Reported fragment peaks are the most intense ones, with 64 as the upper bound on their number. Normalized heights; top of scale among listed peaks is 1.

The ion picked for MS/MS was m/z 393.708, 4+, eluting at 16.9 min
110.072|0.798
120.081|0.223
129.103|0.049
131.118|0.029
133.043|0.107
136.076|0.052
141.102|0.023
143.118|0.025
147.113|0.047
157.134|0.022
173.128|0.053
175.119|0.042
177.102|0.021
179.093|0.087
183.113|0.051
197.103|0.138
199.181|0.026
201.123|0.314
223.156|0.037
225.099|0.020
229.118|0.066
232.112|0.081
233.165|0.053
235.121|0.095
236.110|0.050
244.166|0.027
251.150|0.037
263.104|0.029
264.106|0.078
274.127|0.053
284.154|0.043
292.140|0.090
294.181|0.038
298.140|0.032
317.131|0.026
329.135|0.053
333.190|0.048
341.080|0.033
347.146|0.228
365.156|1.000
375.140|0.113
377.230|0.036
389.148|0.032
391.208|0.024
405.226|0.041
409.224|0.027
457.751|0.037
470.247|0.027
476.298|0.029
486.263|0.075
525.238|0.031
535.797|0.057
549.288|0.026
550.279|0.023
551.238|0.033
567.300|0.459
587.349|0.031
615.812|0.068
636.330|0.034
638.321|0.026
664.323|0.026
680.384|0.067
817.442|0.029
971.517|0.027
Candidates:
* IDLC[Carbamidomethyl]VGPHIPHTGR	0.99
Elemental formula: C68H110N22O19S; Calculated monoisotopic mass: 1570.8038 Da; Explained intensity: 44%; From protein: Threonine--tRNA ligase, cytoplasmic (THS1, P04801); Protein positions: 265-278; Neutral mass: 1570.803 Da
Peak assignments:
110.072  H immonium
133.043  C(cam) immonium
175.119  y1
201.123  a2
229.118  b2
284.154  y5²⁺
292.140  GPH internal
333.190  y3
389.148  DLC[Carbamidomethyl] internal
391.208  VGPH internal
405.226  GPHI internal
409.224  y7²⁺
457.751  y8²⁺
470.247  y4
486.263  y9²⁺
535.797  y10²⁺
549.288  y5-H2O
567.300  y5
615.812  y11²⁺
680.384  y6
817.442  y7
971.517  y9

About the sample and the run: The specimen is from Saccharomyces cerevisiae. Experimental condition: material: affinity-purified protein complexes from cell lysate; medium: YPD rich medium; time: grown to OD600 1.0; extract: anti-FLAG or IgG bead affinity purification, on-bead trypsin digest. The proteins underwent trypsin digestion. Run on Q Exactive HF, fragmented with HCD.